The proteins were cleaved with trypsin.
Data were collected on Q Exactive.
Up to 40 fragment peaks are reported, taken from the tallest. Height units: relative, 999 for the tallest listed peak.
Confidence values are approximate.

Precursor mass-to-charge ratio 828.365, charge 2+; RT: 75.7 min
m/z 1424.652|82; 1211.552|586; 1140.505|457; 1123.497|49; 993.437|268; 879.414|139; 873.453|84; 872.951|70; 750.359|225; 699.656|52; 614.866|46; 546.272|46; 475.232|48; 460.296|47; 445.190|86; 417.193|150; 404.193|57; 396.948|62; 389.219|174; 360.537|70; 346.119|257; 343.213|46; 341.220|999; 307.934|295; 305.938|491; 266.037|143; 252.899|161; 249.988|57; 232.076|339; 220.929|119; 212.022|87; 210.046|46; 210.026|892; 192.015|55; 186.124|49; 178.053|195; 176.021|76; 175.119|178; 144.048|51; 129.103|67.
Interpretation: AC[+57.0215]NVAFNEGFAAGGDR [0.99]
Elemental formula: C69H102N22O24S; Bonds covered: 11 of 15; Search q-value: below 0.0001; Measured neutral mass: 1654.715 Da; Order taken from the database: A1-C2, G9-F10, G13-D15
Explained peaks:
mz,ion
175.12,y1
232.08,b2
346.12,b3
404.19,y4
417.19,a4
445.19,b4
475.23,y5
546.27,y6
750.36,y8
879.41,y9
993.44,y10
1123.50,y11-NH3
1140.51,y11
1211.55,y12
1424.65,y14